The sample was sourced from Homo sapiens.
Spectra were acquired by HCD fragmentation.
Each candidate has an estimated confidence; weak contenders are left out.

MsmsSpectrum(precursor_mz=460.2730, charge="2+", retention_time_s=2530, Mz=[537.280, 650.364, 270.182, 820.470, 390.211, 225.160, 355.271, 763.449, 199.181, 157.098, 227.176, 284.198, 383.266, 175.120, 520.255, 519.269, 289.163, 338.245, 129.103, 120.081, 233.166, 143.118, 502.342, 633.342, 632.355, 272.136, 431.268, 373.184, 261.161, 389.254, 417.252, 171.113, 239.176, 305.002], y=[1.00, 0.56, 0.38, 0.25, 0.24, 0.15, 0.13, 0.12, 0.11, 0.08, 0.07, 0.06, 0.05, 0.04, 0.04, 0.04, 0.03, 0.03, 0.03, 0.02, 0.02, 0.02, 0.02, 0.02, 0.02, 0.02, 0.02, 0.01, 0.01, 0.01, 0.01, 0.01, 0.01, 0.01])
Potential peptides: {"VGLLFTNR": "99%"}
Mods: none
Formula: C42H70N12O11
Mass error: +3.0 ppm
Share of listed intensity explained: 93%
Taxon: Homo sapiens
Assignments: 120.081 (immonium F) | 129.103 (a(2)) | 143.118 (int. GL-28) | 157.098 (b(2)) | 171.113 (int. GL) | 175.120 (y(1)) | 199.181 (int. LL-28) | 227.176 (int. LL) | 233.166 (int. LF-28) | 261.161 (int. LF) | 270.182 (b(3)) | 272.136 (y(2)-17) | 284.198 (int. GLL) | 289.163 (y(2)) | 355.271 (a(4)) | 373.184 (y(3)-17) | 383.266 (b(4)) | 390.211 (y(3)) | 431.268 (int. GLLF) | 519.269 (y(4)-18) | 520.255 (y(4)-17) | 537.280 (y(4)) | 632.355 (y(5)-18) | 633.342 (y(5)-17) | 650.364 (y(5)) | 763.449 (y(6)) | 820.470 (y(7))